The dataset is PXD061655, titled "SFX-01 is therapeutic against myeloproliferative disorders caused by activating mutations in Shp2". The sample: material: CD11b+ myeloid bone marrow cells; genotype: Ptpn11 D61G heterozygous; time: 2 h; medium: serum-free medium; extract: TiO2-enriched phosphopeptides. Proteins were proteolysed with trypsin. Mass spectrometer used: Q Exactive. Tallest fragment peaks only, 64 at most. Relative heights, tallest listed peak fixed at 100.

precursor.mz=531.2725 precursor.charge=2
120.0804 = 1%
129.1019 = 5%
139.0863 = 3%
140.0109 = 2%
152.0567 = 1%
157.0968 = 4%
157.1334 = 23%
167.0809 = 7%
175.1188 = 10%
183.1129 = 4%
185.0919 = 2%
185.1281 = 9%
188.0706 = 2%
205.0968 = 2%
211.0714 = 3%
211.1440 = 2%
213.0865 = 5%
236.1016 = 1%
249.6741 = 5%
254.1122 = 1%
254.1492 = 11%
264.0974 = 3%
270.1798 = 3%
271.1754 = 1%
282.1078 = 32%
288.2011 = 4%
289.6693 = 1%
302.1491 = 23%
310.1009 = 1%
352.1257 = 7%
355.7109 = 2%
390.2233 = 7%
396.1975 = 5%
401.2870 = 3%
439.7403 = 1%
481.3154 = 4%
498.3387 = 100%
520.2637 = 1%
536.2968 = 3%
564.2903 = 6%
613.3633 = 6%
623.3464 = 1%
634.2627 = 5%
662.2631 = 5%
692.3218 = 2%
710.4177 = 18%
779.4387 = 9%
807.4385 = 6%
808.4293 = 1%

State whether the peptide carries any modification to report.
Yes. The peptide carries the following: phosphorylation on S3.

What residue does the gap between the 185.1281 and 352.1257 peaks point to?
A gap of 166.9976 fits serine (S) with phosphorylation, residue mass 166.9984.

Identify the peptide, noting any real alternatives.
#1 ALS[+79.9663]PDPLLR (99%)

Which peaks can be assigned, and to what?
| m/z | ion |
|---|---|
| 157.1334 | a2 |
| 175.1188 | y1 |
| 185.0919 | PD-CO internal |
| 185.1281 | b2 |
| 211.1440 | PL internal |
| 213.0865 | PD internal |
| 249.6741 | y4++ |
| 254.1492 | b3-H3PO4 |
| 271.1754 | y2-NH3 |
| 288.2011 | y2 |
| 352.1257 | b3 |
| 355.7109 | y6++ |
| 390.2233 | y7-H3PO4++ |
| 401.2870 | y3 |
| 481.3154 | y4-NH3 |
| 498.3387 | y4 |
| 613.3633 | y5 |
| 710.4177 | y6 |
| 779.4387 | y7-H3PO4 |

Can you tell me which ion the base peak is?
m/z 498.3387 is y4: the last 4 residues (PLLR), charge 1+.